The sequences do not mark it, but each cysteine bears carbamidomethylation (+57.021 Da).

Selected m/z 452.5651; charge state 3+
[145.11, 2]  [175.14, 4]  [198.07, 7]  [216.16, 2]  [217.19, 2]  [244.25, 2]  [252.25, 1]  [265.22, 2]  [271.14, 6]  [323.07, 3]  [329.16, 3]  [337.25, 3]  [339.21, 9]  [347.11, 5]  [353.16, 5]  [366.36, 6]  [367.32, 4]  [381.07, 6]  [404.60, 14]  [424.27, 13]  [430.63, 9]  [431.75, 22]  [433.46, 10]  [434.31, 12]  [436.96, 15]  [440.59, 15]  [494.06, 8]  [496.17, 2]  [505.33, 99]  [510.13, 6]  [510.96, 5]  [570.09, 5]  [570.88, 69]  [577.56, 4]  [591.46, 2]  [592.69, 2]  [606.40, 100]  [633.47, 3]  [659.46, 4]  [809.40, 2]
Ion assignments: b2 = 145.11, y1 = 175.14, b3-H2O = 198.07, b3 = 216.16, y4^2 = 265.22, b4-H2O = 329.16, b4 = 347.11, y6^2 = 366.36, y10^3 = 404.60, y7^2 = 431.75, b5 = 494.06, y8^2 = 505.33, y9^2 = 570.88, b11^2 = 591.46, y10^2 = 606.40
Candidate sequences:
1) GSAMFMSDLIKR: 0.99
PTMs: none
Calculated mass: 1354.6737 Da
Precursor error: -0.2 ppm
Matched intensity: 70%
Bonds covered: 7 of 11
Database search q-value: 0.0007
Source protein: Hypoxanthine-guanine phosphoribosyltransferase (hpt, P65827)
Location: 43-54
Taxon: Staphylococcus aureus
Observed mass: 1354.673 Da
Order not fixed by the main ion series: G1-S2, S7-D8, L9-K11

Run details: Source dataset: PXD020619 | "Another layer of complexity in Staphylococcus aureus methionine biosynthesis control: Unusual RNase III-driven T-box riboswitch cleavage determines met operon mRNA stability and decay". Organism: Staphylococcus aureus subsp. aureus str. Newman. Sample conditions: strain: Newman; material: cells; medium: chemically defined medium without methionine; treatment: methionine addition after methionine deprivation; dose: 10 mM methionine. The proteins had been digested by trypsin. Fragment m/z values are accurate only to about 0.5.